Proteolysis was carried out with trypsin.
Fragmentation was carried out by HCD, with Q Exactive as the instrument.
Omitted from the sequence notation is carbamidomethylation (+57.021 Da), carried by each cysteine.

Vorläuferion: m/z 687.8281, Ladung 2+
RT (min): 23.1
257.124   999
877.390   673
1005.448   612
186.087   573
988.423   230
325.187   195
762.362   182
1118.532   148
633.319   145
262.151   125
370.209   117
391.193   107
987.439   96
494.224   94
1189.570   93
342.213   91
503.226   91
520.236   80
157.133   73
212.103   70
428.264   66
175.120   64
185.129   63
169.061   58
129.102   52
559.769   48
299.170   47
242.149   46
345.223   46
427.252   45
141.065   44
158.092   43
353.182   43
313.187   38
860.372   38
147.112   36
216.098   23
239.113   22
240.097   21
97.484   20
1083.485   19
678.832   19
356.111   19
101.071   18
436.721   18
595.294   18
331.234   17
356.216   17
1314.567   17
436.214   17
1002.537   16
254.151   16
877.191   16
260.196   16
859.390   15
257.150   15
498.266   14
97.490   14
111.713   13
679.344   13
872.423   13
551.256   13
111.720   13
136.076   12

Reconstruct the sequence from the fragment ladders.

The precursor at m/z 687.8281, charge 2+, has a neutral mass of 1373.642 Da.

y ions, from the C-terminus, starting at water plus a proton (19.018):
y1 175.120: +156.102 = R
y2 262.151: +87.031 = S
y3 391.193: +129.042 = E
y4 520.236: +129.043 = E
y5 633.319: +113.083 = L/I
y6 762.362: +129.043 = E
y7 877.390: +115.028 = a mass that would fit D
y8 1005.448: +128.058 = Q
y9 1118.532: +113.084 = L/I
y10 1189.570: +71.038 = A
Subtract the last y ion from the whole peptide (MH+): 185.08 = possibly A + N, or G + Q (order not shown)

With a proton (1.007) as the starting point, the b ladder from the N-terminus reads:
b2 186.087: +185.080 = possibly A + N, or G + Q (order not shown)
b3 257.124: +71.037 = A
b4 370.209: +113.085 = L/I
b5 498.266: +128.057 = Q

Combined: <gap 185.080>ALQ<gap 115.028>ELEESR. These steps give only the mass of each gap. Any L could be I.

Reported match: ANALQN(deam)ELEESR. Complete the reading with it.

Gap 185.080 -> AN (185.080)
Gap 115.028 -> N(deam) (115.027)
Peptide mass: 1373.642 Da (calculated).

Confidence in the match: confident
What each peak is: 101.071 = immonium Q, 157.133 = int AL-CO, 158.092 = a2, 169.061 = b2-NH3, 175.120 = y1, 185.129 = int AL, 186.087 = b2, 239.113 = b3-H2O, 240.097 = b3-NH3, 242.149 = int LQ, 257.124 = b3, 262.151 = y2, 299.170 = int NAL, 313.187 = int ALQ, 342.213 = a4, 353.182 = b4-NH3, 370.209 = b4, 391.193 = y3, 494.224 = y8-H2O^2, 498.266 = b5, 503.226 = y8^2, 520.236 = y4, 551.256 = y9-NH3^2, 559.769 = y9^2, 633.319 = y5, 762.362 = y6, 877.390 = y7, 987.439 = y8-H2O, 988.423 = y8-NH3, 1005.448 = y8, 1118.532 = y9, 1189.570 = y10